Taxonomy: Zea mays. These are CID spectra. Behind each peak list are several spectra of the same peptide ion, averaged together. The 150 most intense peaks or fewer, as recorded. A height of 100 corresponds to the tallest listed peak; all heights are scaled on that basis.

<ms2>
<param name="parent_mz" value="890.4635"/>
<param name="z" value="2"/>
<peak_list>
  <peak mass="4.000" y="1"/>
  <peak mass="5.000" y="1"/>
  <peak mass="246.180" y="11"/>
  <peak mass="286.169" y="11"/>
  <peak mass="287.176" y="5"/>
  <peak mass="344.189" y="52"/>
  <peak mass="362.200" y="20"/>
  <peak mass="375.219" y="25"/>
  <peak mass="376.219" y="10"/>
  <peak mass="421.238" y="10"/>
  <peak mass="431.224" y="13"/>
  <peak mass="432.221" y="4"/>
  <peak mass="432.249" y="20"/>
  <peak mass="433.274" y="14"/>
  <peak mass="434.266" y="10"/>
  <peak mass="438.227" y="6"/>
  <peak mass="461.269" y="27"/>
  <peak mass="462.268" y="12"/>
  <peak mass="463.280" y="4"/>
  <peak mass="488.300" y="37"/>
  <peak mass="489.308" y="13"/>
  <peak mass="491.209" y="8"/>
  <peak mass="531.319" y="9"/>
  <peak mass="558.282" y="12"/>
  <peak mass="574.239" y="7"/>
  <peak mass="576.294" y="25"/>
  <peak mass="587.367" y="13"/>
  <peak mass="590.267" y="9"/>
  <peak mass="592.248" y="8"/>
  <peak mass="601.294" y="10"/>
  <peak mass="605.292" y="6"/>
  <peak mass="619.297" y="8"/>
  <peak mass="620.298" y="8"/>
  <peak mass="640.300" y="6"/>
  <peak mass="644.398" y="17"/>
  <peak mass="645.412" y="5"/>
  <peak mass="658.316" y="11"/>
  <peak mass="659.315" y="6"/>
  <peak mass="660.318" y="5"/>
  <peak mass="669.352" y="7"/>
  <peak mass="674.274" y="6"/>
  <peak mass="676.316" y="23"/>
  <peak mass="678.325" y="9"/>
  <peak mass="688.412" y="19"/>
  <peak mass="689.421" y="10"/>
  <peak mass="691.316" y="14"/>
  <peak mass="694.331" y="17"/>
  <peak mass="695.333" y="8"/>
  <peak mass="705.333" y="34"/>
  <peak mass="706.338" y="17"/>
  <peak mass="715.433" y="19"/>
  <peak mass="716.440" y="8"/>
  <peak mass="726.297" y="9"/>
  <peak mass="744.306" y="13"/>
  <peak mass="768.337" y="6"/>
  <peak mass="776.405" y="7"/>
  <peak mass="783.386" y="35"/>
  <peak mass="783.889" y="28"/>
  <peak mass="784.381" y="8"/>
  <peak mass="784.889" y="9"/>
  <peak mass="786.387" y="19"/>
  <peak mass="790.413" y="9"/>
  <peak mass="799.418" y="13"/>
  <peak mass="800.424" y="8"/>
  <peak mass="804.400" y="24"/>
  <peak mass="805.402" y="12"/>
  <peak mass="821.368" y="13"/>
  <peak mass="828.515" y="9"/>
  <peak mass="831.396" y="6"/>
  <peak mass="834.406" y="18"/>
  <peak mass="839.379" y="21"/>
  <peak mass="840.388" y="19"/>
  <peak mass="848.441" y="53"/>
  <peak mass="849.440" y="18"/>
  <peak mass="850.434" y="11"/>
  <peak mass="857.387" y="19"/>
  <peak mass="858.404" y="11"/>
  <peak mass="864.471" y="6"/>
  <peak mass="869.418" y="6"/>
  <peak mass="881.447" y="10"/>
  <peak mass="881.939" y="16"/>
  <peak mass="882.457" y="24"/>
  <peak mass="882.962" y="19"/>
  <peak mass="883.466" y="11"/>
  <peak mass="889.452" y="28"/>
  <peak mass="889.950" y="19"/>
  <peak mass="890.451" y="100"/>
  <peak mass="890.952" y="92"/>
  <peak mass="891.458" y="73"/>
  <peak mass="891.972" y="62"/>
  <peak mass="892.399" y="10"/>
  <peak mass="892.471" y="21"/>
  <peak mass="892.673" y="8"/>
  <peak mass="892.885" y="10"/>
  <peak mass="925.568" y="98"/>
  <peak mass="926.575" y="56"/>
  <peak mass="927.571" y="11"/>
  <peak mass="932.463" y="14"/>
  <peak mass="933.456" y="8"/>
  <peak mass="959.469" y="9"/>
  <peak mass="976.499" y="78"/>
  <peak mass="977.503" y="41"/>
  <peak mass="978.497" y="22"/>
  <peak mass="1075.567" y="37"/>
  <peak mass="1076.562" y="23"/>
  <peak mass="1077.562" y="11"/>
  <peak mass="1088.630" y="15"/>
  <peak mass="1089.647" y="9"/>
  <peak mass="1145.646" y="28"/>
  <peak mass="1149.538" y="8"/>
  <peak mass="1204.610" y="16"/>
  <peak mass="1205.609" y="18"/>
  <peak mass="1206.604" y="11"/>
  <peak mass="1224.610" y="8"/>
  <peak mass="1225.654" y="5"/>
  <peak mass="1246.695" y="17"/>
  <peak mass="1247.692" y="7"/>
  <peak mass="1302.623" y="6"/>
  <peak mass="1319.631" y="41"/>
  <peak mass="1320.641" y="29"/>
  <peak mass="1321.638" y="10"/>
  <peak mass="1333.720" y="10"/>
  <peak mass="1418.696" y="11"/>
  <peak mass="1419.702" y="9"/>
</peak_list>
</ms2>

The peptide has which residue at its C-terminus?
Lysine, symbol K.

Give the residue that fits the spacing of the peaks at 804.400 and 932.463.
Measured gap 128.063 versus residue mass 128.059: a match to glutamine (Q).

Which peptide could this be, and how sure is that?
LTFVDEVQC[Carbamidomethyl]TVLEVK - high, 99%

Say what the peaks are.
246.180  y2
344.189  b3-H2O
362.200  b3
375.219  y3
376.219  y3 13C
433.274  a4
461.269  b4
462.268  b4 13C
463.280  b4 13C2
488.300  y4
489.308  y4 13C
491.209  FVDE internal
558.282  b5-H2O
576.294  b5
587.367  y5
688.412  y6
689.421  y6 13C
705.333  b6
706.338  b6 13C
776.405  a7
783.386  y13^2
783.889  y13^2 13C
784.381  y13^2 13C2
784.889  y13^2 13C3
786.387  b7-H2O
804.400  b7
805.402  b7 13C
848.441  y7
849.440  y7 13C
850.434  y7 13C2
881.447  prec-H2O^2
881.939  prec-NH3^2
890.451  prec^2
890.952  prec^2 13C
891.458  prec^2 13C2
891.972  prec^2 13C3
932.463  b8
933.456  b8 13C
959.469  y8-NH3
976.499  y8
977.503  y8 13C
978.497  y8 13C2
1075.567  y9
1076.562  y9 13C
1077.562  y9 13C2
1204.610  y10
1205.609  y10 13C
1206.604  y10 13C2
1319.631  y11
1320.641  y11 13C
1321.638  y11 13C2
1418.696  y12
1419.702  y12 13C

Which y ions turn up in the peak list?
y2, y3, y4, y5, y6, y7, y8, y9, y10, y11, y12 and y13.

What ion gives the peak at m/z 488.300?
The signal at m/z 488.300 corresponds to y4, namely the last 4 residues (LEVK), charge 1+.